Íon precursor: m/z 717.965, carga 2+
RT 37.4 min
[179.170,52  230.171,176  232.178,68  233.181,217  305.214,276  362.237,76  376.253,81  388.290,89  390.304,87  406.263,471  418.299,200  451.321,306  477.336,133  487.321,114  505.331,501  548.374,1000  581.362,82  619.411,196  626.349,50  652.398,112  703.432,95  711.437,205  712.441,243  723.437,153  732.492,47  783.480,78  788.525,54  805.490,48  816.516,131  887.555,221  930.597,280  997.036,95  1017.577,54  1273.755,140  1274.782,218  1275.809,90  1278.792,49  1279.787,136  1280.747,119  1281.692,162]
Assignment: (tmtpro)-TVPTLAPK(tmtpro)
Chance of being right: 0.99
PTMs: a TMTpro tag on the N-terminus and a TMTpro tag on K8
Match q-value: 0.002
Organism: Homo sapiens
Cleavage: one end was not made by the enzyme
Residues the ladder does not order: P3-T4
Annotation:
y1	451.321
y2	548.374
y3	619.411
y4	732.492
y6	930.597
b1	406.263
b2	505.331
b4	703.432
b5	816.516
b6	887.555
b2-H2O	487.321
a2	477.336
a5	788.525
whole tag	305.214

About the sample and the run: Source species: Homo sapiens. Conditions of this sample: material: cells; health: childhood B cell precursor acute lymphoblastic leukemia; extract: soluble protein after heat treatment; fraction: 56. The digest was prepared with trypsin. Instrument: Q Exactive HF, HCD.